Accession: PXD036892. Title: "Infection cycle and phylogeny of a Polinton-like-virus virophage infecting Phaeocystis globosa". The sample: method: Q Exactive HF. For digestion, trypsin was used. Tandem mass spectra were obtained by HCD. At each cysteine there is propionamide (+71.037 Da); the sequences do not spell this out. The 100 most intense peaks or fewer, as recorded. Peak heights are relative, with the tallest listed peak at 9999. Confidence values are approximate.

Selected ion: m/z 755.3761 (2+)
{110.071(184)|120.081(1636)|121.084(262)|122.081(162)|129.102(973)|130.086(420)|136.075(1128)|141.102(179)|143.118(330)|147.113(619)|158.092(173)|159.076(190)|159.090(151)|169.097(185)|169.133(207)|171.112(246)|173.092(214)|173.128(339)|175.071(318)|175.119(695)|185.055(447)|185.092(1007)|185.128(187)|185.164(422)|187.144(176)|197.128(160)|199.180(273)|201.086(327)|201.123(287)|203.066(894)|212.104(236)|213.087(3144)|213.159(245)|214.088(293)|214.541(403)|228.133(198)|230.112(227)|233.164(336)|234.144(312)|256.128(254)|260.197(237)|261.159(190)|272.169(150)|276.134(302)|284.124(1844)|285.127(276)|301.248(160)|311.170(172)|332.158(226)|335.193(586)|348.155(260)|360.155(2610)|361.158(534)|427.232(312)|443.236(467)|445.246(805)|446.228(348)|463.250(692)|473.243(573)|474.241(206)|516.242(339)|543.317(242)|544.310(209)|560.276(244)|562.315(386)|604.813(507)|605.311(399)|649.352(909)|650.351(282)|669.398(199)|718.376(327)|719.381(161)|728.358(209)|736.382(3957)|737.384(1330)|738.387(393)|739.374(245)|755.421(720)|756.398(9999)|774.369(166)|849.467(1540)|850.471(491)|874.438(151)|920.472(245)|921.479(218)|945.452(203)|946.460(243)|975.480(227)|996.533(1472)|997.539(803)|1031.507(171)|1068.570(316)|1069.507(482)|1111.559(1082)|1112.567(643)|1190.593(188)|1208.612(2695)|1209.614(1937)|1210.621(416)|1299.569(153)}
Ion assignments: y1 +K (147.113), y2 +S (234.144), y3 +T (335.193), y4 +Q (463.250), y5 +V (562.315), y6 +S (649.352), y7 +S (736.382), y8 +I (849.467), y9 +F (996.533), y10 +D (1111.559), y11 +P (1208.612), y11++ (604.813), b2 +N(+0.98)S (203.066), b7 (774.369), y1-H2O (129.102), y1-NH3 (130.086), y4-H2O (445.246), y4-NH3 (446.228), y5-H2O (544.310), y7-H2O (718.376), y11-H2O (1190.593), b2-H2O (185.055), b3-H2O (284.124), a2 (175.071), internal VP-CO (169.133), internal IS-CO (173.128), internal PD-CO (185.092), internal VP (197.128), internal IS (201.123), internal QT-H2O (212.104), internal PD (213.087), internal VQ (228.133), internal QT (230.112), internal FI-CO (233.164), internal FI (261.159), internal PDF (360.155), F immonium (120.081), F immonium 13C (121.084), internal PD 13C (214.088), b3-H2O 13C (285.127), internal PDF 13C (361.158), y11++ 13C (605.311), y6 13C (650.351), y7-H2O 13C (719.381), y7 13C (737.384), y7 13C2 (738.387), y8 13C (850.471), y9 13C (997.539), y10 13C (1112.567), y11 13C (1209.614), y11 13C2 (1210.621)
Assignment: N(+0.98)SVPDFISSVQTSK
P(correct): 0.98
Lower-ranked matches: none close
Monoisotopic mass: 1508.7359 Da
Precursor mass error: +1.2 ppm
Intensity explained: 63%
Protein: ATP synthase subunit alpha, chloroplastic (atpA, R9ZVT0)
Residues: 467-480
Observed mass: 1508.738 Da
Order not fixed by the main ion series: N1-S2